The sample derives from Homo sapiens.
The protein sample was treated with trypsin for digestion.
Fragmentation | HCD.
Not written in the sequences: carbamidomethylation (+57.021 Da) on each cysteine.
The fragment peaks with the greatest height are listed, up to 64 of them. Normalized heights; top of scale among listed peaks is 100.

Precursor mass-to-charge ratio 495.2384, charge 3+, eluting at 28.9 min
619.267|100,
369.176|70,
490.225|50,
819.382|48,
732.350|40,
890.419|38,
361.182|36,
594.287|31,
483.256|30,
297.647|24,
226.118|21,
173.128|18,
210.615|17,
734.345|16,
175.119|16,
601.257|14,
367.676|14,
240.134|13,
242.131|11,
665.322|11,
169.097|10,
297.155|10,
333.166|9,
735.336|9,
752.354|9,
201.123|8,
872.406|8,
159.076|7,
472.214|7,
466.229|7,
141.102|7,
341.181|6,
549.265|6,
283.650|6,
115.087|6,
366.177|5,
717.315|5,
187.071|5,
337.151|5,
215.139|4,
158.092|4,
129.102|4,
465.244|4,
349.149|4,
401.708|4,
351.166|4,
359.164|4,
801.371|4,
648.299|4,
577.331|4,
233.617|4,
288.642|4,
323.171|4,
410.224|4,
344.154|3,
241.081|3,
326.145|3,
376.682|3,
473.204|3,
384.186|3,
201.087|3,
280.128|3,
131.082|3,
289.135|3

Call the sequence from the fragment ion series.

Precursor m/z 495.2384, charge 3+, neutral mass 1482.693 Da.

From the C-terminus, the y series, with water plus one proton (19.018) as its origin:
y1 175.119: +156.101 = R
y(n) 361.182: +186.063 = a gap, perhaps W, or A + D, or E + G
y(n) 490.225: +129.043 = E
y(n) 619.267: +129.042 = E
y(n) 732.350: +113.083 = L/I
y(n) 819.382: +87.032 = S
y(n) 890.419: +71.037 = A
Subtracting the last y ion from MH+: 593.28 = unidentified residues

b series read N-terminus first; origin at a proton (1.007):
b2 169.097: +168.090 = a gap, perhaps A + P
b3 240.134: +71.037 = A
b4 369.176: +129.042 = E
b5 466.229: +97.053 = P
b6 594.287: +128.058 = Q
b7 665.322: +71.035 = A
b8 752.354: +87.032 = S

Partial sequence: [168.090 Da]AEPQASLEE[186.063 Da]R. Each L may be isoleucine.

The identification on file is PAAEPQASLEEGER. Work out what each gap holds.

PA accounts for the 168.090 gap (calc. 168.090).
GE accounts for the 186.063 gap (calc. 186.064).
Peptide mass: 1482.695 Da (calculated).

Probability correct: 0.99
What each peak is:
175.12 y(1)
361.18 y(3)
490.23 y(4)
619.27 y(5)
732.35 y(6)
819.38 y(7)
890.42 y(8)
169.10 b(2)
240.13 b(3)
369.18 b(4)
466.23 b(5)
594.29 b(6)
665.32 b(7)
752.35 b(8)
158.09 y(1)-NH3
344.15 y(3)-NH3
472.21 y(4)-H2O
601.26 y(5)-H2O
801.37 y(7)-H2O
872.41 y(8)-H2O
549.27 y(10)-H2O²⁺
351.17 b(4)-H2O
648.30 b(7)-NH3
734.35 b(8)-H2O
735.34 b(8)-NH3
141.10 a(2)
341.18 a(4)
131.08 AS-CO internal
159.08 AS internal
173.13 SL-CO internal
187.07 EG internal
201.09 AE internal
201.12 SL internal
226.12 PQ internal
297.16 PQA internal
384.19 PQAS internal